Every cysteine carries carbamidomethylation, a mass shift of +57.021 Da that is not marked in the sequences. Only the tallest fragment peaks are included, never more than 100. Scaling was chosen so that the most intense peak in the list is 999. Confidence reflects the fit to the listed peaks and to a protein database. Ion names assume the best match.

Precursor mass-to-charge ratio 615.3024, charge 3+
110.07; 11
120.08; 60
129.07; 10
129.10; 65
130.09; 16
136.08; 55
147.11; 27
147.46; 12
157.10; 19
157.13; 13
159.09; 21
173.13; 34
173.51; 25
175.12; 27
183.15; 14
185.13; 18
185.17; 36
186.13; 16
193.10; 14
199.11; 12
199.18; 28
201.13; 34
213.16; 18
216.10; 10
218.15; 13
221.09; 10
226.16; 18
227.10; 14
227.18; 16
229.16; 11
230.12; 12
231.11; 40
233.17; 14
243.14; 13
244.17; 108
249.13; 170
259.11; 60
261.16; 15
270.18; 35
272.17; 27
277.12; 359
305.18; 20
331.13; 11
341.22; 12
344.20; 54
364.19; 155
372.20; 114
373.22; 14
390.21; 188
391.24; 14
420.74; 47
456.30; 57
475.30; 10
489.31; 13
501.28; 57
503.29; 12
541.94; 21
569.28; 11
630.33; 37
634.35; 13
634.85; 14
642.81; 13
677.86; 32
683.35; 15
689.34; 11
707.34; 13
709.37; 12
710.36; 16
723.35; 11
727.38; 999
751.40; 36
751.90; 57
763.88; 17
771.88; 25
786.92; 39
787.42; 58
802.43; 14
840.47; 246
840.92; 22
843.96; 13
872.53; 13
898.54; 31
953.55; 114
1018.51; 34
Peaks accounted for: [(110.07, "immonium H"), (120.08, "immonium F"), (136.08, "immonium Y"), (175.12, "y1"), (193.10, "a2"), (221.09, "b2"), (456.30, "y4"), (541.94, "y13+++"), (569.28, "y9++"), (642.81, "y10++"), (763.88, "y12++"), (840.92, "y14++")]
First choice: YGPLEFHEYHDPALR
Confidence in the match: 90%
Molecular formula: C86H118N22O24
Precursor error: +8.9 ppm
Intensity explained: 7%

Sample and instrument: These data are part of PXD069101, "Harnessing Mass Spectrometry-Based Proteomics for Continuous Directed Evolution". Sample organism: Saccharomyces cerevisiae. Sample details: method: nano C18 LC, Orbitrap Fusion DDA, label-free. Enzymatic digestion was performed using trypsin. Fragmentation by HCD.